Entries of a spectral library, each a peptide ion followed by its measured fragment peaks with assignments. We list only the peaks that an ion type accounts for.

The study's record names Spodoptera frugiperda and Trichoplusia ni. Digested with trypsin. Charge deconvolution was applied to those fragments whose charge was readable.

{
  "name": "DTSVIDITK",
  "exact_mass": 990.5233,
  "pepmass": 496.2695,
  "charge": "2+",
  "mzs": [129.103,130.086,147.113,159.113,169.097,187.108,189.087,199.071,201.123,215.139,217.082,229.119,230.151,248.161,286.104,300.195,304.116,328.187,330.167,342.202,361.245,385.172,415.219,443.251,476.272,487.266,498.259,571.348,589.357,688.425,757.445,775.457],
  "intensities": [3.9,2.3,9.1,11.7,1.0,9.8,59.7,18.4,4.1,2.0,22.4,5.2,3.7,25.1,25.9,2.4,2.2,6.3,3.2,3.0,16.3,6.0,22.3,3.4,30.4,2.1,2.3,1.8,73.2,34.2,5.2,100.0],
  "ion": ["y1-H2O","y1-NH3","y1","int. SV-CO","int. SV-H2O","int. SV","a2","b2-H2O","int. ID-CO","int. IT","b2","int. ID","y2-H2O","y2","b3-H2O","int. SVI","b3","int. VID","int. DIT","int. IDI","y3","b4-H2O","int. SVID","int. IDIT","y4","precursor-H2O^2+","b5-H2O","y5-H2O","y5","y6","y7-H2O","y7"]
}
ID confidence: secure